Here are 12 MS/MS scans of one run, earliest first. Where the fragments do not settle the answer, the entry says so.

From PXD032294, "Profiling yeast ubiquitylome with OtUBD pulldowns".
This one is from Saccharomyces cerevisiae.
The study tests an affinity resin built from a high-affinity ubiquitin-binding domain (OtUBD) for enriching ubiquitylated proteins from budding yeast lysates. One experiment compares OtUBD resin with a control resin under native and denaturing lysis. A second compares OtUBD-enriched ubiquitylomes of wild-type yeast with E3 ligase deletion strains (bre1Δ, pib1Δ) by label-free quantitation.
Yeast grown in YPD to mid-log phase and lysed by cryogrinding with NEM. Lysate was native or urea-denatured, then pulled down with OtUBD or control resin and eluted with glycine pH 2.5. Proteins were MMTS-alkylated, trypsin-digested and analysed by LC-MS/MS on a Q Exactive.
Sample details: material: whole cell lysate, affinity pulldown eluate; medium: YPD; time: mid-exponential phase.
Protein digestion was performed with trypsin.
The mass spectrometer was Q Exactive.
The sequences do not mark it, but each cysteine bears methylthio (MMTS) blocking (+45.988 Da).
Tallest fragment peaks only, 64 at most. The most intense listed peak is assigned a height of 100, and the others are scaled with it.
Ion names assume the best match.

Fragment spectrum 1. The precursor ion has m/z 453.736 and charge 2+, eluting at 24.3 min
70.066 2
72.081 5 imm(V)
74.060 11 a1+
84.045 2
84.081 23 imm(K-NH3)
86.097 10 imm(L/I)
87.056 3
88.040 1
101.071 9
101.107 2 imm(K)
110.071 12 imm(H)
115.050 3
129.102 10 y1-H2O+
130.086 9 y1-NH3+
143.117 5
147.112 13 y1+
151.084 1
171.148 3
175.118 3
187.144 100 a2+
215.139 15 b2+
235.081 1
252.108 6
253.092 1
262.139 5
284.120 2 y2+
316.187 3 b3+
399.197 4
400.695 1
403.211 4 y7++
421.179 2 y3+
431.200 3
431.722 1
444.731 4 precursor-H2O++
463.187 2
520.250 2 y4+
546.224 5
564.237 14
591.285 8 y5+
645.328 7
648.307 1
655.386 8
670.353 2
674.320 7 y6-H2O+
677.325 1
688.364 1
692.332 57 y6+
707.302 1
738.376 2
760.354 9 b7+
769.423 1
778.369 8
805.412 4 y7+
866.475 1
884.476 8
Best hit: TLTAVHDK plus a sodium ion in place of a proton (+21.982 Da), site not determined
Confidence: fairly confident
Competing matches: n/a

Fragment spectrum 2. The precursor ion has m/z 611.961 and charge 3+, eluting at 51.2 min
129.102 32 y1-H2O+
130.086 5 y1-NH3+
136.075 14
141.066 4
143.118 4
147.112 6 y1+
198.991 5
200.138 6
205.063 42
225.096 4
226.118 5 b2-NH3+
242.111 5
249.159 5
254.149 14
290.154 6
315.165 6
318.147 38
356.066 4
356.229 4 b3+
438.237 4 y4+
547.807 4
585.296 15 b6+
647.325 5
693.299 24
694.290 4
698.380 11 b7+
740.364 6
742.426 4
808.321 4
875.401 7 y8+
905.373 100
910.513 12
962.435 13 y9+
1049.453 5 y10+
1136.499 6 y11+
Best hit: KNIGDGLSSSNN[+0.9840]AHSGFK
Confidence: tentative
Competing matches: KNIGDGLSSSN[+0.9840]NAHSGFK - tentative
The peaks do not settle the modification site.

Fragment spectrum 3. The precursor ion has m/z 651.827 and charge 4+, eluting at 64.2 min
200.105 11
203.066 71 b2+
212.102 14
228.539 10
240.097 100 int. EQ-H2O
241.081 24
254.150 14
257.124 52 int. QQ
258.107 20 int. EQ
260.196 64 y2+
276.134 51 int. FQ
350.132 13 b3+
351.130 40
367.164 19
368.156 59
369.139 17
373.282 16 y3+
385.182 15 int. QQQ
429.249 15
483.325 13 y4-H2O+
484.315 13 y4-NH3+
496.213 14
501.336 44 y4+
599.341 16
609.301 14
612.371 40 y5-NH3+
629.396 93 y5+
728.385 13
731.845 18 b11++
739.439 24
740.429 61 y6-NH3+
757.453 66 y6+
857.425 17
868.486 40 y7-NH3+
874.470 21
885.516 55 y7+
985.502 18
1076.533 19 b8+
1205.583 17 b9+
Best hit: SDFQK[+114.0429]EKVEEQEQQQQQIIK
Confidence: tentative
Competing matches: SDFQKEK[+114.0429]VEEQEQQQQQIIK - doubtful
The peaks do not settle the modification site.

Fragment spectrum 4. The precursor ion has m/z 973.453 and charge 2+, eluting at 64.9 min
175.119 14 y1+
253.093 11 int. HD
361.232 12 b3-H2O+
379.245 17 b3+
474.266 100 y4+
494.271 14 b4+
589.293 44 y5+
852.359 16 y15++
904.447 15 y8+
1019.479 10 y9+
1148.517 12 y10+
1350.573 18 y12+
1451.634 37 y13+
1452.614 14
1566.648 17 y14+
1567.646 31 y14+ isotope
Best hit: KIHDTSDEDMAIN[+0.9840]GLER via the M+1 peak
Confidence: tentative
Competing matches: n/a

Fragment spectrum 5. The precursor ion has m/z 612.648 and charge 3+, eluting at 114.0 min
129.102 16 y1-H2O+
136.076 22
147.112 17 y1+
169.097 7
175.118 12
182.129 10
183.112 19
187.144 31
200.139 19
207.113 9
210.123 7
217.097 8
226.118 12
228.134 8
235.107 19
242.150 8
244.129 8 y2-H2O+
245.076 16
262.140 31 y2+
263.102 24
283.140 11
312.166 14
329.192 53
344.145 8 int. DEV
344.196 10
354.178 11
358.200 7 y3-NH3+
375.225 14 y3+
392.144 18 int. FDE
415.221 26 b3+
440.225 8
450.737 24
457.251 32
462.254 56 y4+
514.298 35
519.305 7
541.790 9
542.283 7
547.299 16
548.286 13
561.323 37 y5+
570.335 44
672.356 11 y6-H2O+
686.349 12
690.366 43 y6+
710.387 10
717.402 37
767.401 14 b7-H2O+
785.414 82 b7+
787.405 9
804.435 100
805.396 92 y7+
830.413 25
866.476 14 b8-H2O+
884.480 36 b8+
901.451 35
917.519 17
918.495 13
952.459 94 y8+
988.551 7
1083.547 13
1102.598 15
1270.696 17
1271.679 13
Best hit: K[+114.0317]TAVVDGVFDEVSLDK
Confidence: fairly confident
Competing matches: n/a

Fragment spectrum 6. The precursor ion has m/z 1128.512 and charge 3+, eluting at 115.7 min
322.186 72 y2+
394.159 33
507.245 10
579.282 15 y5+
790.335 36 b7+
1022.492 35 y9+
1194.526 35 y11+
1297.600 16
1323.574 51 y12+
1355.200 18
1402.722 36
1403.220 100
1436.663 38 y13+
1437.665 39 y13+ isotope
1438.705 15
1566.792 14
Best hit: KAM[+15.9949]EEANPEDTEETLNKIEGDNSLEAADFR via the M+1 peak
Confidence: tentative
Competing matches: KAM[+15.9949]EEANPEDTEETLN[+0.9840]KIEGDNSLEAADFR - doubtful
The 1 Da shift has two readings: isotope or deamidation.

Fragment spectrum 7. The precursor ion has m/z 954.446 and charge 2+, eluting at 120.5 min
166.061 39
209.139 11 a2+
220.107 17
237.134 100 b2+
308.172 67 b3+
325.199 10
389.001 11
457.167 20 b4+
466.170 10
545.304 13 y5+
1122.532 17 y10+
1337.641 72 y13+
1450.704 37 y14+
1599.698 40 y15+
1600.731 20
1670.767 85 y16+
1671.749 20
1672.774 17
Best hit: VHACIGGTSFVEDAEGLR via the M+1 peak
Confidence: fairly confident
Competing matches: n/a

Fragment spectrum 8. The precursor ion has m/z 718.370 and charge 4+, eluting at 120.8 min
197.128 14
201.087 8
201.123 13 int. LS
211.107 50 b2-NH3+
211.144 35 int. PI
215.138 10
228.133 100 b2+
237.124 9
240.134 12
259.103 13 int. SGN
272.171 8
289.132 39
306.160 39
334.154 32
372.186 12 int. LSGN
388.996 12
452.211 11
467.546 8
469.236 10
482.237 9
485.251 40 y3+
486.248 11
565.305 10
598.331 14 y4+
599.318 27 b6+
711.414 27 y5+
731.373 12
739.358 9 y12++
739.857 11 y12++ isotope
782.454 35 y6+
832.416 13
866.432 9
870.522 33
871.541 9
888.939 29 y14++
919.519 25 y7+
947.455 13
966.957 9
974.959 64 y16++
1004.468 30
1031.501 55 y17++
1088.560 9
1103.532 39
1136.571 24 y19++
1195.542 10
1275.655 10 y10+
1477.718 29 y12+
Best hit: VQLSGNPILGDGK[+114.0429]SDNQNHALIFYR
Confidence: fairly confident
Competing matches: n/a

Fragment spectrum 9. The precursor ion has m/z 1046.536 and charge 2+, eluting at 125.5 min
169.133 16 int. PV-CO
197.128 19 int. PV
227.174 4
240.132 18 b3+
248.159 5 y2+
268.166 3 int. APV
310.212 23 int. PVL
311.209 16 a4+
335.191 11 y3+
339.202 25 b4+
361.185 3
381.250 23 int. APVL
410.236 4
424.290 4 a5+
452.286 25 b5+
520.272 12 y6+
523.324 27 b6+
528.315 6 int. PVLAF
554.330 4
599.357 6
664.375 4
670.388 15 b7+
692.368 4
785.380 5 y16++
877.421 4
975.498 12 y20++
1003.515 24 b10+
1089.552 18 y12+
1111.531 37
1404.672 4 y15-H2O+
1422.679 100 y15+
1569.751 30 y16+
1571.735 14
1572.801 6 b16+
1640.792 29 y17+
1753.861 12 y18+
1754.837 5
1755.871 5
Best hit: AAPVLAFPVDGPNSTIGGASTK plus a sodium ion in place of a proton (+21.982 Da), site not determined
Confidence: tentative
Competing matches: n/a

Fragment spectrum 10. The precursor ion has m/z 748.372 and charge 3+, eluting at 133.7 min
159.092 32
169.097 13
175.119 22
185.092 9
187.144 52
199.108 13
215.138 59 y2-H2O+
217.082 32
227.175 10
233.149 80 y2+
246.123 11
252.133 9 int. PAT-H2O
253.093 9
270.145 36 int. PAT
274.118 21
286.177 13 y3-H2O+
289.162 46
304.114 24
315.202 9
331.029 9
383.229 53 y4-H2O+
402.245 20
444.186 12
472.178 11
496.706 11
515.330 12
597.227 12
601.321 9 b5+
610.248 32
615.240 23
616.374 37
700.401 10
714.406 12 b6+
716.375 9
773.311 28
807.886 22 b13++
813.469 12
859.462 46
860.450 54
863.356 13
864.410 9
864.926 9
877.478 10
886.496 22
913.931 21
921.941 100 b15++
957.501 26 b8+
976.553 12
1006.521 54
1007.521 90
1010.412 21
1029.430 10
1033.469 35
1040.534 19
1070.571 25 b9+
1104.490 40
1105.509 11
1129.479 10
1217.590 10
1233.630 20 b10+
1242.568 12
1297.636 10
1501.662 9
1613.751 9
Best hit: KTLEEINELYHDEIDPATL
Confidence: fairly confident
Competing matches: n/a

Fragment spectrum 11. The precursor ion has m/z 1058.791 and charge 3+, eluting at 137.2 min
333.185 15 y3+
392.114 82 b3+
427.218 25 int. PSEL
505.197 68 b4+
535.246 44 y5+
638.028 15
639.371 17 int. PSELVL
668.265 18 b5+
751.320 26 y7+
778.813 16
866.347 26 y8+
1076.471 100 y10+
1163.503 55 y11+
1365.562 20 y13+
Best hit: DM[+15.9949]ELYPSELVLN[+0.9840]GQDSSDSPLDTDSDASR via the M+1 peak
Confidence: fairly confident
Competing matches: n/a

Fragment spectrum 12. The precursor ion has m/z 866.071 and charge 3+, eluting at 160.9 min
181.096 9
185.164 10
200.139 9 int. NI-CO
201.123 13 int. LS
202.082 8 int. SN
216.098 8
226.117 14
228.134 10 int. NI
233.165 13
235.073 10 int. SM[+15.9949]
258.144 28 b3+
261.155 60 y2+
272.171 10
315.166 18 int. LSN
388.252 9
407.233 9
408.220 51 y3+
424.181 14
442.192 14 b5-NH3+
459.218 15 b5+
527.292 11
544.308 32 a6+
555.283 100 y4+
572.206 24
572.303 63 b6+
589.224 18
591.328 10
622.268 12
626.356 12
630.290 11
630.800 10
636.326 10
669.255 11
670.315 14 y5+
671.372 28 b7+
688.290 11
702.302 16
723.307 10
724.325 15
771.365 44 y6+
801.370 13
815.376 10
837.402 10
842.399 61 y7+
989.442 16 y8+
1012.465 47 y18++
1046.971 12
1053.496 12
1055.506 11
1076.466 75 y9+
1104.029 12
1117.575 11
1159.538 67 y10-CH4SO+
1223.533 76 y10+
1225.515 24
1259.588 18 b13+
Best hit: SGLSNIVGTDSNNLFSM[+15.9949]ATDFFNK via the M+1 peak
Confidence: confident
Competing matches: n/a